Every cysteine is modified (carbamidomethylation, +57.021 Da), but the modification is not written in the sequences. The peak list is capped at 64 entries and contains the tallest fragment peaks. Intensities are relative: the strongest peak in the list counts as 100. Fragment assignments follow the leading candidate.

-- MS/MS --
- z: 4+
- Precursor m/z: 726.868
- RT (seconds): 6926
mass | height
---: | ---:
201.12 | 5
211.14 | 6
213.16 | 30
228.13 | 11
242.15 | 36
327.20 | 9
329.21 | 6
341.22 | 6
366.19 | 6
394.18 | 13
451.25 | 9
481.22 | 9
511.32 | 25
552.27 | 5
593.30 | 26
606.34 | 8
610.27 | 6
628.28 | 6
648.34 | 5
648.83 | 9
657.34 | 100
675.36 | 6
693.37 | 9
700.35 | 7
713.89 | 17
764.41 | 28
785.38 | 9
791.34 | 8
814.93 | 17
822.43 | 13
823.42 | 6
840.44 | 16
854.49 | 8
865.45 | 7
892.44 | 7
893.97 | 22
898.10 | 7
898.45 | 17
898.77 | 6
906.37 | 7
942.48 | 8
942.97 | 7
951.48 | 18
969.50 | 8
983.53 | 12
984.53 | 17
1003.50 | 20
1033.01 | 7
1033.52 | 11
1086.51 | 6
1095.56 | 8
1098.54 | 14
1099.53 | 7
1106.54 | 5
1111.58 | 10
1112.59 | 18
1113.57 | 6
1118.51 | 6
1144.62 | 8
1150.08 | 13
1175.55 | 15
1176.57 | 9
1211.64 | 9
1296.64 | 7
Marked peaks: 329.21 is y5++, 451.25 is y7++ +ED, 552.27 is y9++ +SD, 657.34 is y11++ +PI, 713.89 is y12++ +L, 764.41 is y13++ +T, 814.93 is y14++ +T, 865.45 is y15++ +T, 893.97 is y16++ +G, 951.48 is y17++ +N[Deamidated], 1033.01 is y18++ +Y, 1106.54 is y19++ +F, 1150.08 is y20++ +S, 898.10 is y24+++, 213.16 is b2 +VI, 327.20 is b3 +N, 606.34 is b6 +AAH, 693.37 is b7 +S, 840.44 is b8 +F, 1003.50 is b9 +Y, 1118.51 is b10 +N[Deamidated], 1175.55 is b11 +G, 1086.51 is y9-NH3, 1296.64 is y11-NH3, 648.34 is y11-H2O++, 648.83 is y11-NH3++, 942.48 is y17-H2O++, 942.97 is y17-NH3++, 675.36 is b7-H2O, 822.43 is b8-H2O, 823.42 is b8-NH3, 201.12 is internal-IS, 211.14 is internal-LP, 228.13 is internal-IN, 394.18 is internal-NAAH
Proposed sequence: VINAAHSFYN[Deamidated]GTTTLPISDEDRTPRK
How sure: 0.99
Calculated monoisotopic mass: 2903.4413 Da
Bonds covered: 15 of 25
Protein: GMP synthase [glutamine-hydrolyzing] (GMPS, P49915)

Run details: Sample: Homo sapiens. Sample details: material: cell line; strain: JHOS2. The protein sample was treated with trypsin for digestion. Fragmentation was carried out by HCD.